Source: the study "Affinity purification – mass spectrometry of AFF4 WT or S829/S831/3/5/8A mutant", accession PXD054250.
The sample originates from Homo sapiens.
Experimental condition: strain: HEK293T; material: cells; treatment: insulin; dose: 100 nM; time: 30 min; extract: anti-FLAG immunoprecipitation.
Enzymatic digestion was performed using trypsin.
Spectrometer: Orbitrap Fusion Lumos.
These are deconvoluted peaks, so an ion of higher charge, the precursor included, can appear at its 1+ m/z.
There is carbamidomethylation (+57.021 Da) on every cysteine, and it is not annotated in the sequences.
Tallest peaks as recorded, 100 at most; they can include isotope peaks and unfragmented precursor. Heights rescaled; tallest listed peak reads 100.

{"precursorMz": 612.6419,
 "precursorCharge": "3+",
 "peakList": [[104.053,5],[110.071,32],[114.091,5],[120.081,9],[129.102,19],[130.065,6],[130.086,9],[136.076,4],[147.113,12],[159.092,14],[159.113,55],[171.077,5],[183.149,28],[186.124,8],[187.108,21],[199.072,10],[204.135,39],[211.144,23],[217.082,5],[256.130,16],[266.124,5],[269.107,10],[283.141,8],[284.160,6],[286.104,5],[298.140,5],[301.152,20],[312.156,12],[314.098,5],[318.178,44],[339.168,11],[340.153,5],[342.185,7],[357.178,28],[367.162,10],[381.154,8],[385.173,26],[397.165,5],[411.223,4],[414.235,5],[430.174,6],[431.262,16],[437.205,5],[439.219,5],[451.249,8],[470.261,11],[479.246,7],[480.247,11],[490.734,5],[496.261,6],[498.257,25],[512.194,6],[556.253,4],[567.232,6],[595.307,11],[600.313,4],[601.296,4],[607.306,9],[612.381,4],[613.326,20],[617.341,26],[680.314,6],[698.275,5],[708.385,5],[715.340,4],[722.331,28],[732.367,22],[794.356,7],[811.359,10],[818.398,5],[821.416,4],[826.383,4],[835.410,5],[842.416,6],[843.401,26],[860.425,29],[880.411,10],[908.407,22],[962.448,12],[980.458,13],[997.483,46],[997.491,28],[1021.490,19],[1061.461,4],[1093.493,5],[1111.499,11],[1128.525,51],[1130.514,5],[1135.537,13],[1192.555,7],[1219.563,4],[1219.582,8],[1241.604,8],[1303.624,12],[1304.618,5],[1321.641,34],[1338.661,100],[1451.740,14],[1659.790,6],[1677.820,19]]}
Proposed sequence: SVSE(-18.01)LPIMHQDWLNGK
Reliability: 55%
Also possible: SVS(-18.01)ELPIMHQDWLNGK - 30%
Measured neutral mass: 1834.904 Da
Ions assigned, assuming the first:
147.113	y1
204.135	y2
318.178	y3
431.262	y4
617.341	y5
732.367	y6
860.425	y7
997.483	y8
1128.525	y9
1241.604	y10
1338.661	y11
1451.740	y12
187.108	b2
385.173	b4
498.257	b5
595.307	b6
708.385	b7
1219.582	b11
129.102	y1-H2O
130.086	y1-NH3
186.124	y2-H2O
301.152	y3-NH3
414.235	y4-NH3
600.313	y5-NH3
715.340	y6-NH3
842.416	y7-H2O
843.401	y7-NH3
980.458	y8-NH3
490.734	y8-NH3++
1111.499	y9-NH3
556.253	y9-NH3++
1321.641	y11-NH3
256.130	b3-H2O
367.162	b4-H2O
480.247	b5-H2O
821.416	b8-H2O
159.113	a2
357.178	a4
470.261	a5
171.077	internal-SE(-18.01)-CO
183.149	internal-LP-CO
199.072	internal-SE(-18.01)
211.144	internal-LP
266.124	internal-HQ
269.107	internal-MH
298.140	internal-VSE(-18.01)
312.156	internal-SE(-18.01)L
342.185	internal-PIM
381.154	internal-HQD
397.165	internal-MHQ
411.223	internal-VSE(-18.01)L
430.174	internal-QDW
479.246	internal-PIMH
512.194	internal-MHQD
567.232	internal-HQDW
607.306	internal-PIMHQ
722.331	internal-PIMHQD
104.053	immonium M
110.071	immonium H
159.092	immonium W